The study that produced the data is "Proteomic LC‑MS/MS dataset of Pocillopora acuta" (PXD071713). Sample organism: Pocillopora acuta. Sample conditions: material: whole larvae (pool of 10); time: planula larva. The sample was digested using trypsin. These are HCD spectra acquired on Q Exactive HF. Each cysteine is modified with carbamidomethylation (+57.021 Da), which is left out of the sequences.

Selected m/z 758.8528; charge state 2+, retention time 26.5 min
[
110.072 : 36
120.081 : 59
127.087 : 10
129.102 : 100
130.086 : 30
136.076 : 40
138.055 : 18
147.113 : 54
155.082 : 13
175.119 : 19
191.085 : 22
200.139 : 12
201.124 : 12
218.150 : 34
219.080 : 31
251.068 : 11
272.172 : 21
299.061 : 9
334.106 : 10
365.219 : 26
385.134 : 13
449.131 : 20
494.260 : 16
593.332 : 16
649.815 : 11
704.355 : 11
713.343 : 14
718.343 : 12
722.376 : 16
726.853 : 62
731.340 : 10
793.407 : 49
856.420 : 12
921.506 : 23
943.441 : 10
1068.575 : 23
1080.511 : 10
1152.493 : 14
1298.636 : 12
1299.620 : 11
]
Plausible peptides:
1. M[Oxidation]ADDFKAEVEFAK 99%
Modified residues: oxidation on M1 | Chemical formula: C67H101N15O23S | Calculated mass: 1515.6915 Da | Mass error: -0.3 ppm | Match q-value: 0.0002 | Protein match: Thioredoxin domain-containing protein (pdam_00006148, A0A3M6TDS3) | Residues: 44-56
Fragment assignments: [(120.081, "Imm-F"), (129.102, "y1-H2O"), (130.086, "y1-NH3"), (147.113, "y1"), (155.082, "b2-CH4SO"), (191.085, "a2"), (200.139, "y2-H2O"), (201.124, "y2-NH3"), (218.150, "y2"), (219.080, "b2"), (334.106, "b3"), (365.219, "y3"), (385.134, "b4-CH4SO"), (449.131, "b4"), (494.260, "y4"), (593.332, "y5"), (649.815, "y11++"), (704.355, "y6-H2O"), (722.376, "y6"), (726.853, "precursor-CH4SO++"), (731.340, "b7-CH4SO"), (793.407, "y7"), (921.506, "y8"), (1068.575, "y9"), (1152.493, "b10"), (1298.636, "y11")]